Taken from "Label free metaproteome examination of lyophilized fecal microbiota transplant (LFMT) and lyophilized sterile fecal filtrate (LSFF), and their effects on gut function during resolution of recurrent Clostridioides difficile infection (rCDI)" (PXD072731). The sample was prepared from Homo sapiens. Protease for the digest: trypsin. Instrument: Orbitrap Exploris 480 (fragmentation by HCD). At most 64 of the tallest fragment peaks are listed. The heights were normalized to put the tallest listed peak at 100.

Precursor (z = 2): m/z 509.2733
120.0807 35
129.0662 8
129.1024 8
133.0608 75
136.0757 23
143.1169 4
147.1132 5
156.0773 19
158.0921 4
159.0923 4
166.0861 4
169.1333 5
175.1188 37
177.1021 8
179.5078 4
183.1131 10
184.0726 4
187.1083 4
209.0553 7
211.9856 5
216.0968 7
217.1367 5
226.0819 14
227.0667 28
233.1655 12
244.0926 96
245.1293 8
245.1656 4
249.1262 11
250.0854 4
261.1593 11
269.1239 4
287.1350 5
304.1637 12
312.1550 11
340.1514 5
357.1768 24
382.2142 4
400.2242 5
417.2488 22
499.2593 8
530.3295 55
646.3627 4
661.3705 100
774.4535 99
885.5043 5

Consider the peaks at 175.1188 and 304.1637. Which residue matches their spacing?
It works out to 129.0449, which fits glutamate (E) (residue mass 129.0426).

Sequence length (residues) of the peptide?
Residue count: 8.

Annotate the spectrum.
175.12 y1 +R, 304.16 y2 +E, 417.25 y3 +L, 530.33 y4 +L, 661.37 y5 +M, 774.45 y6 +L, 244.09 b2 +DQ, 357.18 b3 +L, 158.09 y1-NH3, 287.14 y2-NH3, 226.08 b2-H2O, 227.07 b2-NH3, 340.15 b3-NH3, 216.10 a2, 217.14 internal LM-CO, 245.13 internal LM

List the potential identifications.
DQLMLLER - almost certain, 99%

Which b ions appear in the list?
b2 and b3.

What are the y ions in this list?
y1, y2, y3, y4, y5 and y6.

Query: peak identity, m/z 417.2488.
The ion y3 gives the peak at m/z 417.2488; it corresponds to the last 3 residues (LER), charge 1+.